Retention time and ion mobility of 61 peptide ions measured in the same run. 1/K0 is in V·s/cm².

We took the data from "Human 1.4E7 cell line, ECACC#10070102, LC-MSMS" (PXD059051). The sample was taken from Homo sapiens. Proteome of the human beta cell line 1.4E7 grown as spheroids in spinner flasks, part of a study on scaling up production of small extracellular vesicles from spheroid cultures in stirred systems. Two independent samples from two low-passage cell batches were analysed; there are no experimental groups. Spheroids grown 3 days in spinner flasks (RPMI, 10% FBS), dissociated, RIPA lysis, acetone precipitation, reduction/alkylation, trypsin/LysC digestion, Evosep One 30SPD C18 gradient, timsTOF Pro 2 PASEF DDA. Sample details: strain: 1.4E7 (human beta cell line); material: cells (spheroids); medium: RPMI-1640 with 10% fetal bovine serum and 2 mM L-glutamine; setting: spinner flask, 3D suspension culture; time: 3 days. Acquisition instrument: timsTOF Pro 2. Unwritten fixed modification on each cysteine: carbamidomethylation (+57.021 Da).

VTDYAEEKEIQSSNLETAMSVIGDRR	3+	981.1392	33.6	1.162
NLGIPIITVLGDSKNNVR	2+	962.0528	38.8	1.232
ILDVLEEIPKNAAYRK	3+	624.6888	32.1	0.879
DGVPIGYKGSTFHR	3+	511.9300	16.8	0.795
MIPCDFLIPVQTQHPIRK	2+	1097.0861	33.4	1.236
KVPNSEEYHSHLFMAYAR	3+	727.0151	20.5	0.928
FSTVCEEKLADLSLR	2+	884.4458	30.7	1.124
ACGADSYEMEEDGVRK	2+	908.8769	12.7	1.097
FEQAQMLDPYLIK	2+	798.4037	35.8	1.054
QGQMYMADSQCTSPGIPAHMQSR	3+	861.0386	21.3	0.963
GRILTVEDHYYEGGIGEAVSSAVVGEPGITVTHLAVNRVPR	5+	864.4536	35.4	1.093
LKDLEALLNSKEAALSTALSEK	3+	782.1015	36.9	1.041
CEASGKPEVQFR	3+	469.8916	12.1	0.799
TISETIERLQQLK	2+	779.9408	32.4	1.073
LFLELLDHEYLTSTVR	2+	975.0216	41.5	1.216
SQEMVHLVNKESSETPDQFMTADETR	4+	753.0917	26.1	0.920
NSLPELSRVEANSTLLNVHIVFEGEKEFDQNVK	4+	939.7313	39.1	1.131
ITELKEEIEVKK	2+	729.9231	14.7	0.999
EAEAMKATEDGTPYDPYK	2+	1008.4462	18.0	1.199
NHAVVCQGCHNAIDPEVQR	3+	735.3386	11.9	0.941
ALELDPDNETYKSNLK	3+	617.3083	21.7	0.891
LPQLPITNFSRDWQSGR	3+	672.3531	36.6	0.854
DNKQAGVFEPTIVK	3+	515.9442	23.3	0.812
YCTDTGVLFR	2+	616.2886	26.5	0.903
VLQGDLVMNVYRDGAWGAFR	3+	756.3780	39.3	0.998
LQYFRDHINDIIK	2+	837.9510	27.1	1.059
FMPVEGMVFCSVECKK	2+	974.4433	34.8	1.199
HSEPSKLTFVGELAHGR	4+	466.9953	22.1	0.811
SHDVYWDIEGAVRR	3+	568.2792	27.2	0.847
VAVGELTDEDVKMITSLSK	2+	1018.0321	37.2	1.237
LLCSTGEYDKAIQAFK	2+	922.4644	29.7	1.165
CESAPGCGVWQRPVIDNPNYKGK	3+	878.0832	21.7	1.034
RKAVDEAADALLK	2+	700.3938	17.7	0.968
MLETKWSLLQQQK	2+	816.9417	28.5	1.079
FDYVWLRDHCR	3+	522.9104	26.1	0.759
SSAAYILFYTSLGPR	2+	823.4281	41.6	1.119
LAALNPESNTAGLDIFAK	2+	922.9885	36.8	1.123
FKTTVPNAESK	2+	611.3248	9.7	0.905
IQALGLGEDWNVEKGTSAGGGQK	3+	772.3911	29.4	1.030
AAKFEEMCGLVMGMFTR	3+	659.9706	41.6	0.811
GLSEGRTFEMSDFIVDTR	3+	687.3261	34.7	0.925
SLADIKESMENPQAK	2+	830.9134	20.6	1.073
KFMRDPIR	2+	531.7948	9.7	0.825
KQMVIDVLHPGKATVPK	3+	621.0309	20.8	0.909
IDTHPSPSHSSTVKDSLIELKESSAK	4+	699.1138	19.0	0.924
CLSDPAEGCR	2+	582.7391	9.6	0.838
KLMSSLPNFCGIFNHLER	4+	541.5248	38.1	0.817
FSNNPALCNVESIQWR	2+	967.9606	33.8	1.119
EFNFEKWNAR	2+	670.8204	27.1	0.949
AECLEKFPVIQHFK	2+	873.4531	27.5	1.108
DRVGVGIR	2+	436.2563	9.6	0.765
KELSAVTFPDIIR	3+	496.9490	33.4	0.802
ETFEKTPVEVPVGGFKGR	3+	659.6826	24.0	0.951
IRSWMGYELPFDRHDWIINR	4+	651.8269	36.9	0.888
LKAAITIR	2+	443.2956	14.8	0.807
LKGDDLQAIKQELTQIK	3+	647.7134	31.2	0.916
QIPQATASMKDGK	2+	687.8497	9.7	0.923
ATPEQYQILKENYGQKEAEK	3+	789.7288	19.2	1.009
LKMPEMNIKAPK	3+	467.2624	21.7	0.784
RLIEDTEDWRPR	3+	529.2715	18.8	0.823
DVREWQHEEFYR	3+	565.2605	21.5	0.819